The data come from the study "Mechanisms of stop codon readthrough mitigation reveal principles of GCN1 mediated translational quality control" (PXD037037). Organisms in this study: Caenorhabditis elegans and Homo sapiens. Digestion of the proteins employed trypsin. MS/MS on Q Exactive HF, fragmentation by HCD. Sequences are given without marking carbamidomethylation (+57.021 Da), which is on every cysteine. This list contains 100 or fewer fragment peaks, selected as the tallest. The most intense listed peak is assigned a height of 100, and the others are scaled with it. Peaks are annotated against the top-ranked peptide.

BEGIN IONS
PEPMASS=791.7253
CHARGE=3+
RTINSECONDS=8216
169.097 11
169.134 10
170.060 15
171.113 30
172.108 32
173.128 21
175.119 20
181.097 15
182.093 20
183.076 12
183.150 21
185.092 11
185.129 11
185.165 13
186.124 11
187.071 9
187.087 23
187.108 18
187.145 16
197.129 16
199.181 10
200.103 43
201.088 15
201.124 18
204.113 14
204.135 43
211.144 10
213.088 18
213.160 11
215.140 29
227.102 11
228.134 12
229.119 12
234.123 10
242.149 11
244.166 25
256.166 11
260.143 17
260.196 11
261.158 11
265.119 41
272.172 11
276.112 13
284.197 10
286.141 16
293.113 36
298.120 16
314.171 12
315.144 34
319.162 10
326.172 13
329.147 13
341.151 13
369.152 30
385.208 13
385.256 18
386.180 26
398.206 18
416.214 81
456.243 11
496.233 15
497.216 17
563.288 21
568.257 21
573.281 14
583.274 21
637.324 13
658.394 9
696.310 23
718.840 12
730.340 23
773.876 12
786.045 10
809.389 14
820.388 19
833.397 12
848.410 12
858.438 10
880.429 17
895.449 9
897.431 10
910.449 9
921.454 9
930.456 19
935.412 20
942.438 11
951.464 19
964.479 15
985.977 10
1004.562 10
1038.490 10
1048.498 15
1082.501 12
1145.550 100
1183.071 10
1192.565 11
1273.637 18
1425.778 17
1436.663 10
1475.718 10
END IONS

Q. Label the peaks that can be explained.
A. 172.108 -> a2, 182.093 -> b2-H2O, 183.076 -> b2-NH3, 183.150 -> internal-PI-CO, 185.092 -> internal-PD-CO, 185.129 -> internal-IA, 186.124 -> y2-H2O, 187.108 -> y2-NH3, 200.103 -> b2, 201.088 -> internal-AE, 201.124 -> internal-ID-CO, 204.135 -> y2, 211.144 -> internal-PI, 213.088 -> internal-PD, 229.119 -> internal-ID, 256.166 -> internal-IAA, 260.143 -> internal-MK, 314.171 -> internal-AEI, 315.144 -> internal-WQ, 319.162 -> y3, 326.172 -> internal-PID, 329.147 -> internal-QAE, 369.152 -> b3-NH3, 385.208 -> internal-AEIA, 386.180 -> b3, 398.206 -> y4-H2O, 416.214 -> y4, 496.233 -> b4-H2O, 497.216 -> b4-NH3, 563.288 -> y5, 568.257 -> b5-NH3, 573.281 -> y10²⁺, 583.274 -> internal-PIDEQ, 637.324 -> y11²⁺, 696.310 -> b6-H2O, 730.340 -> internal-PIDEQF, 773.876 -> y14²⁺, 786.045 -> precursor-NH3³⁺, 809.389 -> b7-H2O, 820.388 -> y7, 833.397 -> b15-NH3²⁺, 880.429 -> b8-H2O, 897.431 -> b16-NH3²⁺, 921.454 -> y17-H2O²⁺, 930.456 -> y17²⁺, 935.412 -> y8, 951.464 -> b9-H2O, 985.977 -> y18-NH3²⁺, 1048.498 -> y9, 1082.501 -> b10-H2O, 1145.550 -> y10, 1273.637 -> y11, 1475.718 -> y13

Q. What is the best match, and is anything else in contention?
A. QAWQAEIAAMKPIDEQFPDGK
Probability correct: 99%
Next best: none